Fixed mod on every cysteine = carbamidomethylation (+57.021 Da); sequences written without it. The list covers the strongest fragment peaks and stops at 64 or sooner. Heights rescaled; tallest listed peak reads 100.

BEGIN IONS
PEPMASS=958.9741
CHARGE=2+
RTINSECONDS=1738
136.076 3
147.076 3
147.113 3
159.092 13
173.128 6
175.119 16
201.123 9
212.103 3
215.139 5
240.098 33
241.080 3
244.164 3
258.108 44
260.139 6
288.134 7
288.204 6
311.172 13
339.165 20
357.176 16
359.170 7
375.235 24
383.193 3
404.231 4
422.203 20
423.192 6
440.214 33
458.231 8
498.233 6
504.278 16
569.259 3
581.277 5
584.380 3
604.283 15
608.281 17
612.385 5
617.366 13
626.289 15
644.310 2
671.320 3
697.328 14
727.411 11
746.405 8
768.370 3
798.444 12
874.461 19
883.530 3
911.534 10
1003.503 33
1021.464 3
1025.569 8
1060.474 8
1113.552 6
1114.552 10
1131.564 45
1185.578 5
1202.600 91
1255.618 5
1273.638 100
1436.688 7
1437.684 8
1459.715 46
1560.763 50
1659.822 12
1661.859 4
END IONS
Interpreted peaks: 1273.638: y11 | 1202.600: y10 | 1560.763: y13 | 1459.715: y12 | 1131.564: y9 | 258.108: b2 | 440.214: b4-H2O | 240.098: b2-H2O | 1003.503: y8 | 375.235: y3 | 339.165: b3-H2O | 874.461: y7 | 357.176: b3 | 504.278: y4 | 175.119: y1 | 626.289: b5-H2O | 697.328: b6-H2O | 617.366: y5 | 159.092: imm. W | 1659.822: y14 | 201.123: internal VT | 746.405: y6 | 288.134: internal TW | 359.170: internal TWA | 173.128: internal VT-CO | 288.204: y2 | 260.139: internal TW-CO | 1113.552: y9-H2O | 1255.618: y11-H2O | 1185.578: y10-NH3 | 241.080: b2-NH3 | 768.370: b7-H2O | 644.310: b5
Top candidate: EQVTWAAQEQELESLR, 99%
Calculated mass: 1915.9276 Da
Error: +3.2 ppm
Bond coverage: 14 of 15
Protein: Coiled-coil domain-containing protein 22 (CCDC22, O60826)
Location: 323-338
Organism: Homo sapiens
Precursor neutral mass: 1915.934 Da

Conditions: The sample derives from Homo sapiens. Sample details: run type: fraction series; strain: Hep3B; material: cells; health: hepatocellular carcinoma; method: Q Exactive, data-dependent LC-MS/MS; fraction: fraction 21. Fragmentation mode: HCD.